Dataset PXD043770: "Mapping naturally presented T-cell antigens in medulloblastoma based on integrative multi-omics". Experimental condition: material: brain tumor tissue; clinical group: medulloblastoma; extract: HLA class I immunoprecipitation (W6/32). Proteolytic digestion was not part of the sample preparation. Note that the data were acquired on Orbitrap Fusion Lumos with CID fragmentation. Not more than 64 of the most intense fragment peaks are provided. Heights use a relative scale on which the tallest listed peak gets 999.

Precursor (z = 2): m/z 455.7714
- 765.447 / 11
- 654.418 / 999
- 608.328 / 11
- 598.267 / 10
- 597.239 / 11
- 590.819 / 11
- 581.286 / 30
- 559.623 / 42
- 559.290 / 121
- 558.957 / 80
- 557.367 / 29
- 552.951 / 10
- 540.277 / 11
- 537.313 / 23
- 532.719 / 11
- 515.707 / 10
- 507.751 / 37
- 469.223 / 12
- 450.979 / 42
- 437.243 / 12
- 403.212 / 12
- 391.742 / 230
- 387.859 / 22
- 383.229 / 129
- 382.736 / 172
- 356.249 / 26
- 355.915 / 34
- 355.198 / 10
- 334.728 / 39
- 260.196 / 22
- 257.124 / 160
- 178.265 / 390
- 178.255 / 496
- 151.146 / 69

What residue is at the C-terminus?
Lysine [K].

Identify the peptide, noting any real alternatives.
#1 GAQPPSILK (0.99)

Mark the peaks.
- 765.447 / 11 y7-NH3+
- 654.418 / 999 y6+
- 608.328 / 11 ?
- 598.267 / 10 ?
- 597.239 / 11 ?
- 590.819 / 11 ?
- 581.286 / 30 ?
- 559.623 / 42 ?
- 559.290 / 121 ?
- 558.957 / 80 ?
- 557.367 / 29 y5+
- 552.951 / 10 ?
- 540.277 / 11 ?
- 537.313 / 23 ?
- 532.719 / 11 ?
- 515.707 / 10 ?
- 507.751 / 37 ?
- 469.223 / 12 ?
- 450.979 / 42 ?
- 437.243 / 12 ?
- 403.212 / 12 ?
- 391.742 / 230 y7++
- 387.859 / 22 ?
- 383.229 / 129 y7-NH3++
- 382.736 / 172 y7-H2O++
- 356.249 / 26 ?
- 355.915 / 34 ?
- 355.198 / 10 ?
- 334.728 / 39 ?
- 260.196 / 22 y2+
- 257.124 / 160 b3+
- 178.265 / 390 ?
- 178.255 / 496 ?
- 151.146 / 69 ?

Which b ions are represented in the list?
b3.

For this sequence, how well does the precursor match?
Theoretical m/z = 455.7715, thus error = -0.1 ppm.

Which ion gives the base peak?
Ion: y6+. m/z: 654.418. Corresponds to the last 6 residues (PPSILK), charge 1+.

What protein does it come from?
WW domain-binding protein 11 (WBP11, Q9Y2W2), residues 160 to 168.